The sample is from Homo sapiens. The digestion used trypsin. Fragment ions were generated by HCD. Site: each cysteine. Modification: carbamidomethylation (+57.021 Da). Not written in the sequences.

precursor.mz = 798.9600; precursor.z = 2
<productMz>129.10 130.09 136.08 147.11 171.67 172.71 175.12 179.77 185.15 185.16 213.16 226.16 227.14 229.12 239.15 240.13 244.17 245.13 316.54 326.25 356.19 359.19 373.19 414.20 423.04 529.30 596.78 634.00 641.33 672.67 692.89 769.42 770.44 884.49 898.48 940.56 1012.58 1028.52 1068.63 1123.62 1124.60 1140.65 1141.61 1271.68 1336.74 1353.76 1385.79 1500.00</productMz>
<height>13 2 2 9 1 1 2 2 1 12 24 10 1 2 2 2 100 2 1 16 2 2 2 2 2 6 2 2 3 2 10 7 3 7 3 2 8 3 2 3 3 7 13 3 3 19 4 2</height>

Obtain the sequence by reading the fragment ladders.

The neutral mass calculated from the precursor m/z 798.9600 and charge 2+ is 1595.905 Da.

y ions in order from the C-terminus, measured from water plus a proton (19.018):
y1 147.11: +128.09 = K
y2 244.17: +97.06 = P
y3 359.19: +115.02 = D
y5 529.30: +170.11 = perhaps A + V, or G + L/I (order unknown)
y7 770.44: +241.14 = perhaps L/I + Q (order unknown)
y8 884.49: +114.05 = N
y9 1012.58: +128.09 = K
y10 1140.65: +128.07 = Q
y11 1271.68: +131.03 = M
Difference between MH+ and the last y ion: 325.23 = a stretch of undetermined residues

From a start of one proton (1.007), the b ions read from the N-terminal end:
b2 213.16: +212.15 = perhaps L/I + V (order unknown)
b3 326.25: +113.09 = L/I
b ion 940.56: +614.31 = a stretch of undetermined residues
b ion 1068.63: +128.07 = Q
b ion 1353.76: +285.13 = perhaps E + R, or V + W (order unknown)
Final b -> MH+ less water: 225.14 = perhaps K + P (order unknown)

Across the two ladders, b 940.56 to the complement of y 770.44: 113.08 = L/I

Combined: [212.15]LMQKNLQ[170.11]DPK. These steps give only the mass of each gap. I and L are not distinguished.

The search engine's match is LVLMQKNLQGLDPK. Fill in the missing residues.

212.15: LV, 212.152 by calculation
170.11: GL, 170.106 by calculation
Total: 1595.907 Da calculated, 1595.905 Da from the precursor.

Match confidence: high, 99%
What each peak is:
- y1, 147.11
- y2, 244.17
- y3, 359.19
- y5, 529.30
- y7, 770.44
- y8, 884.49
- y9, 1012.58
- y10, 1140.65
- y11, 1271.68
- y12(2+), 692.89
- b2, 213.16
- b3, 326.25
- b8, 940.56
- b9, 1068.63
- b12, 1353.76
- y1-H2O, 129.10
- y1-NH3, 130.09
- y2-H2O, 226.16
- y2-NH3, 227.14
- y10-NH3, 1123.62
- b12-NH3, 1336.74
- a2, 185.16
- internal-LD, 229.12
- internal-LM, 245.13
- internal-NLQ, 356.19
- internal-LMQ, 373.19
- internal-QGLD, 414.20